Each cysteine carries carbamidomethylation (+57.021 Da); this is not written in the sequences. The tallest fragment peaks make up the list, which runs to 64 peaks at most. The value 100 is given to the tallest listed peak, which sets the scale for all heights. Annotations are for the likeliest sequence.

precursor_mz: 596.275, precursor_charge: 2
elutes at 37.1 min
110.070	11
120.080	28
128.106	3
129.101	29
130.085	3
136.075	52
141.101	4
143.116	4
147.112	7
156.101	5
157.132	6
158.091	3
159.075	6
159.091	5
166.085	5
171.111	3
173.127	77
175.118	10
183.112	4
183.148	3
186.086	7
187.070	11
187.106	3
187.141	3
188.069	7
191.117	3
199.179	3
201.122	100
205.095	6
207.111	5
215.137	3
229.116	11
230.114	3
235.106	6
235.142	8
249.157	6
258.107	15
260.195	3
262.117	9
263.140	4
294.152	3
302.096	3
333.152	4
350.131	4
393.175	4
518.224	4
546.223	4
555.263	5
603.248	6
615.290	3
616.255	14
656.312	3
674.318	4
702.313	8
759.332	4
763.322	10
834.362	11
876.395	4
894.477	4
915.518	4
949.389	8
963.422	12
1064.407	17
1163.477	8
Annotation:
205.095: y1 +W
262.117: y2 +G
555.263: y5 +HGV
656.312: y6 +T
876.395: y8 +GY
963.422: y9 +S
229.116: b2 +DI
518.224: b5-H2O
201.122: a2
294.152: internal HGV
110.070: immonium H
136.075: immonium Y
159.091: immonium W
Call: DISGYTHGVGW
Reliability: moderate, 80%
Alternatives: other [very weak, 20%]

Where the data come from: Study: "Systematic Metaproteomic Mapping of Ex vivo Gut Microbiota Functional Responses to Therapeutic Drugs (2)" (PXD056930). Conditions of this sample: organism: human gut metagenome; material: feces (ex vivo cultured gut microbiota). The proteins had been digested by trypsin. Spectra were acquired by HCD fragmentation; the instrument was Orbitrap Exploris 480.